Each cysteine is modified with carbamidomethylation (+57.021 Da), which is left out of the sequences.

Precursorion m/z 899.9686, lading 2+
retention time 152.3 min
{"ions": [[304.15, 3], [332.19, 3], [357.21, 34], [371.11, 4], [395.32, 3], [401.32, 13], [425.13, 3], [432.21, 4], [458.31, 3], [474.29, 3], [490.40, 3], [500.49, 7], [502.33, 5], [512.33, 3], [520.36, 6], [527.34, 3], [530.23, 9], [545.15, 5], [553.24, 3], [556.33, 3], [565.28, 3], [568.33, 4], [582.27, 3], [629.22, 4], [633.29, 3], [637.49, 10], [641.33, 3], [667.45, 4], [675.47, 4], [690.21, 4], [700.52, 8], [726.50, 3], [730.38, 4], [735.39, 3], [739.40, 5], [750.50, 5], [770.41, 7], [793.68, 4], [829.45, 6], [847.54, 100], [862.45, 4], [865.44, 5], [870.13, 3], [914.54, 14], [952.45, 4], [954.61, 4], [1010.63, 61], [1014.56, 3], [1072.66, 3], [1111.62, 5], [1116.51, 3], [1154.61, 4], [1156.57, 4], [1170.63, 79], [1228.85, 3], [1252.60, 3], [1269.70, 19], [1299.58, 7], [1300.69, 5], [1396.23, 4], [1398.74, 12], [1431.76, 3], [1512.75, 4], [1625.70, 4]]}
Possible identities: {"VDADEVCYPLHVILR": "confident"}
Elemental formula: C80H127N21O24S
Intensity explained: 61%
Observed mass: 1797.923 Da
Stretches of unproven order: V1-D4, I13-R15
Fragment annotation: 401.32 -> y3, 500.49 -> y4, 637.49 -> y5, 750.50 -> y6, 847.54 -> y7, 1010.63 -> y8, 1170.63 -> y9, 1269.70 -> y10, 1398.74 -> y11, 530.23 -> b5, 629.22 -> b6, 952.45 -> b8, 1299.58 -> b11, 1252.60 -> y10-NH3, 512.33 -> b5-H2O, 502.33 -> a5, 1300.69 -> b11 isotope

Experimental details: Organism of origin: Leishmania donovani. Experimental condition: strain: HU3; material: promastigote cells; time: mid-logarithmic growth phase; medium: RPMI with 10% fetal bovine serum and hemin. Digestion protease: trypsin. MS/MS acquired on LTQ Orbitrap Velos. Expect fragment mass errors of up to 0.5 m/z.